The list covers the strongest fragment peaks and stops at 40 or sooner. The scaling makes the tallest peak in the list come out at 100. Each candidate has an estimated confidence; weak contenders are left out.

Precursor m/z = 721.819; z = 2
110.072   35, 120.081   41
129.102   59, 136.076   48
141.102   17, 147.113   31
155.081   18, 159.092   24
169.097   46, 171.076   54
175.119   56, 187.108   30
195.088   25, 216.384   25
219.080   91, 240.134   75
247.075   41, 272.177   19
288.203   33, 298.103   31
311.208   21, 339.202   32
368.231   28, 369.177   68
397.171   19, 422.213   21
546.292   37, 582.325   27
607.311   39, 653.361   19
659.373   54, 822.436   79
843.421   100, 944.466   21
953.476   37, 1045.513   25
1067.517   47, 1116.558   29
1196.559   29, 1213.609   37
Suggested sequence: DMENMYIEELR - 99%
Modifications: none
Molecular formula: C60H95N15O22S2
Theoretical neutral mass: 1441.6218 Da
Intensity explained: 35%
Cleavages seen: 8 of 10
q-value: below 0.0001
Protein's organism: Homo sapiens
Neutral mass: 1441.623 Da
Fragment ions: {"136.076": "imm(Y)", "175.119": "y1", "219.080": "a2", "247.075": "b2", "288.203": "y2", "546.292": "y4", "659.373": "y5", "822.436": "y6", "953.476": "y7", "1067.517": "y8", "1196.559": "y9"}

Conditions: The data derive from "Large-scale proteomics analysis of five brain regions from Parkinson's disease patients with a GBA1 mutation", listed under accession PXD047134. In terms of species, the sample is from Homo sapiens. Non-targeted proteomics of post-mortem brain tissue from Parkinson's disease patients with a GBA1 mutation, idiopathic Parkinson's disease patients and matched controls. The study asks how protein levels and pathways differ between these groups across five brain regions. The sample: material: brain tissue; clinical group: idiopathic Parkinson's disease. Digestion of the proteins employed trypsin. Mass spectrometer Q Exactive HF, fragmentation HCD.